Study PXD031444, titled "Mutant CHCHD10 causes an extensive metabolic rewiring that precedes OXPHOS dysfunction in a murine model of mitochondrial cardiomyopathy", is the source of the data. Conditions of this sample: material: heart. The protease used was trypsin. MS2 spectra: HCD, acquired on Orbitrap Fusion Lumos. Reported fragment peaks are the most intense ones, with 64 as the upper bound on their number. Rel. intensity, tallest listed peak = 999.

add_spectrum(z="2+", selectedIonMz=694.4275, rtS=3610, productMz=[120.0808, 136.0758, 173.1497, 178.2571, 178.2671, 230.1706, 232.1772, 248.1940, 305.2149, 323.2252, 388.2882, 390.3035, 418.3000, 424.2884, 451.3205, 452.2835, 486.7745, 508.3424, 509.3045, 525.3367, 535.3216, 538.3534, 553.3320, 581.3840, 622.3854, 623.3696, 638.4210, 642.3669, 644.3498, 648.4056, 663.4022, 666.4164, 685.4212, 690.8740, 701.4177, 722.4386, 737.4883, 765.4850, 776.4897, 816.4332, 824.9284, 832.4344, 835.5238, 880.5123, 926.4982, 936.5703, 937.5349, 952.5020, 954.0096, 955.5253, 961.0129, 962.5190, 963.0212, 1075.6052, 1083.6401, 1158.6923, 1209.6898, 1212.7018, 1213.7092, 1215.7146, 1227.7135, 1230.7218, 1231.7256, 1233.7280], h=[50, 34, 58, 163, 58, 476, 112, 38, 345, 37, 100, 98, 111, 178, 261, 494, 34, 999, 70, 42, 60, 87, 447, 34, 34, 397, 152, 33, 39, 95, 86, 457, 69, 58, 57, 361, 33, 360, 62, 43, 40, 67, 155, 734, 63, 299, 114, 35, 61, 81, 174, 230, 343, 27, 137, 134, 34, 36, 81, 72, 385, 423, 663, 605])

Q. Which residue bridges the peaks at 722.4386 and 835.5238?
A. Observed difference: 113.0852. Matching residue: leucine or isoleucine (L/I). Residue mass: 113.0841.

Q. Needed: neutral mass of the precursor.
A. Neutral mass: 1386.840 Da; formula: (m/z − 1.00728) × 2.

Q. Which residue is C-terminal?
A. Lysine, written K.

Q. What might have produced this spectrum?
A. (tmtpro)-FTIVDGK(tmtpro) (confidence 0.99)

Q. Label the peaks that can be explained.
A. immonium F = 120.0808, whole tag = 305.2149, a(1) = 424.2884, y(1) = 451.3205, b(1) = 452.2835, y(2) = 508.3424, a(2) = 525.3367, b(2)-18 = 535.3216, b(2) = 553.3320, y(3) = 623.3696, a(3) = 638.4210, b(3)-18 = 648.4056, b(3) = 666.4164, precursor-18^2 = 685.4212, y(4) = 722.4386, a(4) = 737.4883, b(4) = 765.4850, y(5) = 835.5238, b(5) = 880.5123, y(6) = 936.5703, b(6) = 937.5349

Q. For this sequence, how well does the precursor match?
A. Calc. m/z 694.4257, error +2.6 ppm.

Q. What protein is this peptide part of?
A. Mitochondrial inner membrane m-AAA protease component paraplegin (Spg7, Q3ULF4), residues 295 to 301.